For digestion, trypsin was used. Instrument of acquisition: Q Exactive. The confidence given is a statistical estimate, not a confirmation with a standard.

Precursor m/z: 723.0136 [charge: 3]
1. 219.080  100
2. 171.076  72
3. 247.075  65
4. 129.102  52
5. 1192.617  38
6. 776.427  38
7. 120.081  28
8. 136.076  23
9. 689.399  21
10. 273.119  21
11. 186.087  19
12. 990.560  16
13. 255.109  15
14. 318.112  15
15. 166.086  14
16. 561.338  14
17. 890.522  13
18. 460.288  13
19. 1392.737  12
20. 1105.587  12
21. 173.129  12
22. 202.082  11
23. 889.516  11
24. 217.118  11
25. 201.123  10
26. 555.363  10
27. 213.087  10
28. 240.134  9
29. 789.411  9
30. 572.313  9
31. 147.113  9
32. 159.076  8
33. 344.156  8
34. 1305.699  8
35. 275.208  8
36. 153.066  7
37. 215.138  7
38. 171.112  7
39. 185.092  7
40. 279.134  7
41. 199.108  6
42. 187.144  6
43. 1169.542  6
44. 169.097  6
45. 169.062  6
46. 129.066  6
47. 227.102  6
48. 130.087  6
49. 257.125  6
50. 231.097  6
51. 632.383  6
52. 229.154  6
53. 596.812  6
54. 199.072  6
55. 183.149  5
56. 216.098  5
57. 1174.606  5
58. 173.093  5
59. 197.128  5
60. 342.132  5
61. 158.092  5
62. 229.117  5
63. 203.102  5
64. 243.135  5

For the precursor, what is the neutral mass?
It is 2166.019 Da, since (m/z − 1.00728) × 3 gives that value.

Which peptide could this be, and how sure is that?
DMASNAGQSISDTLSGATGQKK
Certainty: confident
Not ruled out: n/a

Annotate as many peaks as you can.
int. AG 129.066, y1-18 129.102, y1-17 130.087, y1 147.113, int. NA-28 158.092, int. AS 159.076, int. AT 173.093, int. SI-28 173.129, int. NA 186.087, int. TL-28 187.144, int. TL-18 197.128, int. SI 201.123, int. SN 202.082, int. TL 215.138, int. QS 216.098, a2 219.080, b2 247.075, int. ASN-18 255.109, int. AGQ 257.125, int. ASN 273.119, y2 275.208, b3 318.112, int. ASNA 344.156, y4 460.288, y5 561.338, y12^2+ 596.812, y7 689.399, y8 776.427, y16^2+ 789.411, y9 889.516, y10 990.560, y11 1105.587, y12-18 1174.606, y12 1192.617, y13 1305.699, y14 1392.737

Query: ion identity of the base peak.
Peak at m/z 219.080, assigned a2: the first 2 residues (DM), charge 1+, minus CO.